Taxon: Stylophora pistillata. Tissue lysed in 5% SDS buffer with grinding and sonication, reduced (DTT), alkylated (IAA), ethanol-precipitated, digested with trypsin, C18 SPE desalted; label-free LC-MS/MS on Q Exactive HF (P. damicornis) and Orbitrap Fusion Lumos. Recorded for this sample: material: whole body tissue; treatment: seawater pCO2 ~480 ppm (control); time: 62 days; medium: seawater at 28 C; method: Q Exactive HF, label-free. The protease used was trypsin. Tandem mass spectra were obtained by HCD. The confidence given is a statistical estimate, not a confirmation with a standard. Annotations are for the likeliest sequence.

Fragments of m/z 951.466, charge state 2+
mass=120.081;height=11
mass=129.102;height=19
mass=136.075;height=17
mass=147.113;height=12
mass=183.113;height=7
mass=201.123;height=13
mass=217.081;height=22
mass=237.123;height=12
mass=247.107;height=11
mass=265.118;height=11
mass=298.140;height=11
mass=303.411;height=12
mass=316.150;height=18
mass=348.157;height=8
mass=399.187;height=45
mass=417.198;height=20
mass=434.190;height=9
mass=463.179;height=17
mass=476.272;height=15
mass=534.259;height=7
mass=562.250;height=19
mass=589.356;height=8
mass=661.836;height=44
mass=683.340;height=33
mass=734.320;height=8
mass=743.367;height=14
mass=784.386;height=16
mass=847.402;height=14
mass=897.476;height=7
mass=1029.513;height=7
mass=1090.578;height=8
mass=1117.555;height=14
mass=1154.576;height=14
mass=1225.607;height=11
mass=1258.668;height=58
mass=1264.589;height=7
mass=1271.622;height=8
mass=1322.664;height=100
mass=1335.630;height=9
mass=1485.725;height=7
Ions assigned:
y1	147.113
y4	476.272
y5	589.356
y10	1154.576
y11	1225.607
y12	1322.664
y12^2	661.836
y13	1485.725
y13^2	743.367
b2	217.081
b3	316.150
b4	417.198
y1-18	129.102
y10-64	1090.578
y12-64	1258.668
b3-18	298.140
b4-18	399.187
b5-18	562.250
int. VT-18	183.113
int. VT	201.123
int. TY-28	237.123
int. TY-18	247.107
int. TY	265.118
immonium F	120.081
immonium Y	136.075
Sequence: TDVTYPAGFM[Oxidation]DVISIEK (99%)
Elemental formula: C85H132N18O29S | Intensity explained: 75% | Bonds covered: 9 of 16 | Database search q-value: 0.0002 | From protein: 40S ribosomal protein S4 (rps4, A0A2B4SS58) | Residues: 94-110 | Taxon: Stylophora pistillata